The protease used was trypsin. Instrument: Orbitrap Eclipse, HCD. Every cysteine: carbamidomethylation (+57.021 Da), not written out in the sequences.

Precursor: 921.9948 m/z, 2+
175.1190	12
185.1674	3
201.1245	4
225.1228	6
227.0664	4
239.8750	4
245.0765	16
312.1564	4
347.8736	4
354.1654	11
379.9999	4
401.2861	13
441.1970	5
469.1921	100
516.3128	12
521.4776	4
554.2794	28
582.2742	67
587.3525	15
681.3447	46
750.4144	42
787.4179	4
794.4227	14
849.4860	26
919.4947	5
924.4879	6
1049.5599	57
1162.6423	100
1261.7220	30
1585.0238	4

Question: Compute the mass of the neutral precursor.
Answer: In daltons, 1841.975, from (m/z − 1.00728) × 2.

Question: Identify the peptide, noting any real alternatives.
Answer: (pyro)-QLEDLVIEAVYADILR
ID confidence: almost certain, 99%

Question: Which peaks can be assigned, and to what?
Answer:
| m/z | ion |
|---|---|
| 175.1190 | y1 |
| 401.2861 | y3 |
| 516.3128 | y4 |
| 587.3525 | y5 |
| 750.4144 | y6 |
| 849.4860 | y7 |
| 1049.5599 | y9 |
| 1162.6423 | y10 |
| 1261.7220 | y11 |
| 225.1228 | b2 |
| 354.1654 | b3 |
| 469.1921 | b4 |
| 582.2742 | b5 |
| 681.3447 | b6 |
| 794.4227 | b7 |
| 441.1970 | a4 |
| 554.2794 | a5 |
| 227.0664 | internal ED-H2O |
| 245.0765 | internal ED |

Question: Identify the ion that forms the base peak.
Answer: m/z 469.1921, ion b4, the first 4 residues (QLED), charge 1+.

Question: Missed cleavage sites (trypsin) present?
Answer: Zero missed sites.

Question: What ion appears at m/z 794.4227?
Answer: That's b7 at m/z 794.4227, in other words the first 7 residues (QLEDLVI), charge 1+.